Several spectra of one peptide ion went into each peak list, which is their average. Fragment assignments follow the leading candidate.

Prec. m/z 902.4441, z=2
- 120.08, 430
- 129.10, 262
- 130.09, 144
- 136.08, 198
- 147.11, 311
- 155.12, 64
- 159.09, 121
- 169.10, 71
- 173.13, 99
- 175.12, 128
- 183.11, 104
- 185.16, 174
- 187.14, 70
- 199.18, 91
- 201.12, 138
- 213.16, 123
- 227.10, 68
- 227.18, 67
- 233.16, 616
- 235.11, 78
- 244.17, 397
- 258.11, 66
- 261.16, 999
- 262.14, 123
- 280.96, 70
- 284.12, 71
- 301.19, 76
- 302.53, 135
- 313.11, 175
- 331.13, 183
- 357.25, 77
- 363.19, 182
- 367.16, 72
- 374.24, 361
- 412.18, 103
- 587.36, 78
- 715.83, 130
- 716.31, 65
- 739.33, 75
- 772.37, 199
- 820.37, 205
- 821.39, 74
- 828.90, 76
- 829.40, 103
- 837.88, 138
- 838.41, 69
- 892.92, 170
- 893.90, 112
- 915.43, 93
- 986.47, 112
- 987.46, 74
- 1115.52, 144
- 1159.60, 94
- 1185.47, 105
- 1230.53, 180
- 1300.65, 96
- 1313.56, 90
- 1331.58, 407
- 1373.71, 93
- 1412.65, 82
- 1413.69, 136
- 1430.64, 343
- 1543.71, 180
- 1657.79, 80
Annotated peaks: y1 = 147.11; y2 = 262.14; y3 = 363.19; y10 = 1115.52; y11 = 1230.53; y12 = 1331.58; y13 = 1430.64; y13 2+ = 715.83; y14 = 1543.71; y14 2+ = 772.37; y15 2+ = 828.90; b2 = 261.16; b3 = 374.24; b15 = 1657.79; y1-H2O = 129.10; y1-NH3 = 130.09; y12-H2O = 1313.56; y13-H2O = 1412.65; a2 = 233.16; int. VT-CO = 173.13; int. VT-H2O = 183.11; int. IV-CO = 185.16; int. LI-CO = 199.18; int. VT = 201.12; int. IV = 213.16; int. LI = 227.18; imm(F) = 120.08; y15 2+ isotope = 829.40
Proposed sequence: FLIVTDEATANMLTDK with a sodium ion in place of a proton (+21.982 Da) (unlocalised)
Estimated confidence: 99%
Protein: tRNA-modifying protein YgfZ (ygfZ, P0ADE8)
Species: Escherichia coli

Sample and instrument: Biological source: Escherichia coli. Peptide fragmentation: HCD.